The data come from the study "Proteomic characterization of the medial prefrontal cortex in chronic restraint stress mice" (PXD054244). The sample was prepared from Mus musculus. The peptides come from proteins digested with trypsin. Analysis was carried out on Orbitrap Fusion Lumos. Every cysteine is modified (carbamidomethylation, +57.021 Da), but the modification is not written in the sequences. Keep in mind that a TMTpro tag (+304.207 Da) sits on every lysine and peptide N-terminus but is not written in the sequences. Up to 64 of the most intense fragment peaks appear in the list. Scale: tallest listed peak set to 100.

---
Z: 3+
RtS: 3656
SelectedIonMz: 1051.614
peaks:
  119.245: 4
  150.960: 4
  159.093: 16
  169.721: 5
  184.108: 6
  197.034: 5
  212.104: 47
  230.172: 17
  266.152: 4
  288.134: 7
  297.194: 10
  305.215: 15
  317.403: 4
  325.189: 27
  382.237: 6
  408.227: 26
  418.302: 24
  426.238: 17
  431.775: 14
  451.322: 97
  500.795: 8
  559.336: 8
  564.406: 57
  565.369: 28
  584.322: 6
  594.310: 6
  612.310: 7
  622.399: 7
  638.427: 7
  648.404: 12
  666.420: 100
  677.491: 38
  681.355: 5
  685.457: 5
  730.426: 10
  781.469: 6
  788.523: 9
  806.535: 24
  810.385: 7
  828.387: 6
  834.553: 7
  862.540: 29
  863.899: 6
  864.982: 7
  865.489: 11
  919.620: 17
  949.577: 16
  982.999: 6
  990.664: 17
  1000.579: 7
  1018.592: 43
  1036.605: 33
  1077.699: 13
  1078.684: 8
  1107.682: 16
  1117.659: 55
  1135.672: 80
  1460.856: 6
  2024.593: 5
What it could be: {"LFTPVSSVPNITWSELSALELLK": 0.99}
PTMs: only the fixed ones
Chemical formula: C135[13C]14H240N28[15N]4O41
Calculated mass: 3151.8030 Da
Matched intensity: 78%
Backbone bonds with an ion: 14 of 22
Source protein: Urea transporter 1 (Slc14a1, Q8VHL0)
Location: 197-219
Observed mass: 3151.820 Da
Stretches of unproven order: P4-V5, P9-L16
Interpreted peaks: 666.420 -> b3; 451.322 -> y1; 1135.672 -> b8; 564.406 -> y2; 1117.659 -> b8-H2O; 212.104 -> internal PN; 1018.592 -> b7-H2O; 677.491 -> y3; 1036.605 -> b7; 862.540 -> b5; 565.369 -> b2; 325.189 -> internal PNI; 418.302 -> b1; 806.535 -> y4; 426.238 -> internal PNIT; 919.620 -> y5; 990.664 -> y6; 949.577 -> b6; 1107.682 -> a8; 159.093 -> immonium W; 305.215 -> cleaved tag; 1077.699 -> y7; 648.404 -> b3-H2O; 788.523 -> y4-H2O; 638.427 -> a3; 288.134 -> internal TW; 1000.579 -> y15-H2O(2+); 184.108 -> internal PN-CO